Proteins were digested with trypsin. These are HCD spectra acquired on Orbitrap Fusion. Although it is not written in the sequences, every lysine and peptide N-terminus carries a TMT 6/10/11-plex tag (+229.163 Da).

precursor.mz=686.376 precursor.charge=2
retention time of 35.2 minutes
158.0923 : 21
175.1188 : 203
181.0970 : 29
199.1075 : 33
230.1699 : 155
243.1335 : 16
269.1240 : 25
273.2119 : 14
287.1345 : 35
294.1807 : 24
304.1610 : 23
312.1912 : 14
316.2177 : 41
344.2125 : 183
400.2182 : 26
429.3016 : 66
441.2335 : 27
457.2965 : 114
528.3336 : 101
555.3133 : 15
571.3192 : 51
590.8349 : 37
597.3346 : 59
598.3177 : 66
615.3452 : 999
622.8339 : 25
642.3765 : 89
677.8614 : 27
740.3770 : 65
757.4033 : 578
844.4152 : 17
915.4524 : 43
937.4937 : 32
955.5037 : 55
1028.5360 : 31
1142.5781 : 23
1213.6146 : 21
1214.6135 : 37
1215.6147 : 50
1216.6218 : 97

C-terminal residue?
Arginine [R].

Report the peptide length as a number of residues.
The peptide has 10 residues.

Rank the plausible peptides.
NIANNIQAER
Confidence: 0.90
Other candidates: none close

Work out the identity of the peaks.
y1 (175.1188) | y2 (304.1610) | b1 (344.2125) | b2 (457.2965) | b3 (528.3336) | b4 (642.3765) | y1-NH3 (158.0923) | y2-NH3 (287.1345) | a1 (316.2177) | a2 (429.3016) | precursor-NH3(2+) (677.8614) | tag ion (230.1699)

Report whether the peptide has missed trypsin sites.
There are none.

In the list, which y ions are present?
y1 and y2.

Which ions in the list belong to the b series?
b1, b2, b3 and b4.

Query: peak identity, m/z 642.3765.
The annotation at m/z 642.3765 is b4, which stands for the first 4 residues (NIAN), charge 1+.